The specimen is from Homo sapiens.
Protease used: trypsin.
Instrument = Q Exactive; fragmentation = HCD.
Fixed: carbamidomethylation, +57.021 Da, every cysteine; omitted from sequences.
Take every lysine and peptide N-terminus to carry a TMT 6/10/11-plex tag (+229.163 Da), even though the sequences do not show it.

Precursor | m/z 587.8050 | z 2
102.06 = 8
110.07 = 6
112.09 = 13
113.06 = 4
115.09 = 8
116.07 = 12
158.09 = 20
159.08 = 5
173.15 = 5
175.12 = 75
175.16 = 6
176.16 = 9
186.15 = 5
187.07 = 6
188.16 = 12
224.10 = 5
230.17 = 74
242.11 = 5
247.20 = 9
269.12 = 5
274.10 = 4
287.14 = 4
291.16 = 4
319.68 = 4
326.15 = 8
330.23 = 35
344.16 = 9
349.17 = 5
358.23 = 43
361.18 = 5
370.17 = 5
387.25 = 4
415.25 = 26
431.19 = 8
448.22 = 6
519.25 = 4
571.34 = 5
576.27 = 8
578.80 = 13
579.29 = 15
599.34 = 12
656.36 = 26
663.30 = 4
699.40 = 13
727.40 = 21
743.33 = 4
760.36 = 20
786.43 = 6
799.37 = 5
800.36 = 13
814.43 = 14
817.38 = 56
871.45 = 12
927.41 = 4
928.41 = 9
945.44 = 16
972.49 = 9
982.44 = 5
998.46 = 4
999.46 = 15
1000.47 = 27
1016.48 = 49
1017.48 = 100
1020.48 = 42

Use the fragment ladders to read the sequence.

Taking the precursor at m/z 587.8050 with its charge of 2+, we get a neutral mass of 1173.595 Da.

The y series is read from the C-terminus and starts from water plus a proton (19.018):
y1 175.12: +156.10 = R
y? 361.18: +186.06 = a gap, perhaps W, or A + D, or E + G
y? 448.22: +87.04 = S
y? 519.25: +71.03 = A
y? 576.27: +57.02 = G
y? 663.30: +87.03 = S
y? 760.36: +97.06 = P
y? 817.38: +57.02 = G
What remains between the final y ion and the whole peptide (MH+)? 357.22 = Q with the terminal +229.16

b ions: N-terminus first, starting mass one proton (1.007):
b1 358.23: +357.22 = Q with the terminal +229.16
b2 415.25: +57.02 = G
b4 599.34: +184.09 = a gap, perhaps P + S
b5 656.36: +57.02 = G
b6 727.40: +71.04 = A
b7 814.43: +87.03 = S
b8 871.45: +57.02 = G
Spacing between the final b ion and MH+ minus water: 285.14 = a gap, perhaps E + R, or V + W

Given the precursor mass, the b ion at 871.45 and the y ion at 175.12 break bonds that are 129.04 apart: E

With a calculated mass of 1173.594 Da, QGPSGASGER is the matched peptide.

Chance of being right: 0.99
Peak identities:
- 102.06: imm(E)
- 112.09: imm(R-NH3)
- 158.09: y1-NH3
- 159.08: internal AS
- 175.12: y1
- 187.07: internal GE
- 224.10: internal GPS-H2O
- 230.17: whole tag
- 242.11: internal GPS
- 274.10: internal SGE
- 287.14: y2-NH3
- 330.23: a1
- 344.16: y3-NH3
- 358.23: b1
- 361.18: y3
- 387.25: a2
- 415.25: b2
- 431.19: y4-NH3
- 448.22: y4
- 519.25: y5
- 571.34: a4
- 576.27: y6
- 578.80: precursor-H2O 2+
- 579.29: precursor-NH3 2+
- 599.34: b4
- 656.36: b5
- 663.30: y7
- 699.40: a6
- 727.40: b6
- 743.33: y8-NH3
- 760.36: y8
- 786.43: a7
- 799.37: y9-H2O
- 800.36: y9-NH3
- 814.43: b7
- 817.38: y9
- 871.45: b8